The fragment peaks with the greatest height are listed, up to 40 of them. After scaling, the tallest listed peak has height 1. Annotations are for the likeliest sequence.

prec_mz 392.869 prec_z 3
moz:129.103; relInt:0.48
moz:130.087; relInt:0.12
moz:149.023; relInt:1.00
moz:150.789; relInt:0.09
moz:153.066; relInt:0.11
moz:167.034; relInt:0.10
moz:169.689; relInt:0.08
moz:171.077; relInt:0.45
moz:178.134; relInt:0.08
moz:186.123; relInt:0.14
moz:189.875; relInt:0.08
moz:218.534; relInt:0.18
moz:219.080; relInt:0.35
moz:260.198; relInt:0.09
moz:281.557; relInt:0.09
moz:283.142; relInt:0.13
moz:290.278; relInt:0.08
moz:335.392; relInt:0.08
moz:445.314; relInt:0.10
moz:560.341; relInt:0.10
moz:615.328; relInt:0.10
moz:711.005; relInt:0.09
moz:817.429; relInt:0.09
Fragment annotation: 260.20 is y2 +IK | 445.31 is y4 +GK | 560.34 is y5 +D | 817.43 is y7 +EQ | 129.10 is y1-H2O | 130.09 is y1-NH3
Ranking:
1. IDMEQDGKIK, probability 0.90
Formula: C49H85N13O18S; Matched intensity: 23%; Cleavages seen: 4 of 9; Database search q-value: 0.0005; Observed mass: 1175.585 Da; Cleavage: one end was not made by the enzyme; Order not fixed by the main ion series: I1-M3, E4-Q5, G7-K8, I9-K10

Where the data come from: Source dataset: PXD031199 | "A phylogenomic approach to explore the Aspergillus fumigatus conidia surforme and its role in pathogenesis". enzyme=trypsin. The mass spectrometer was Q Exactive HF.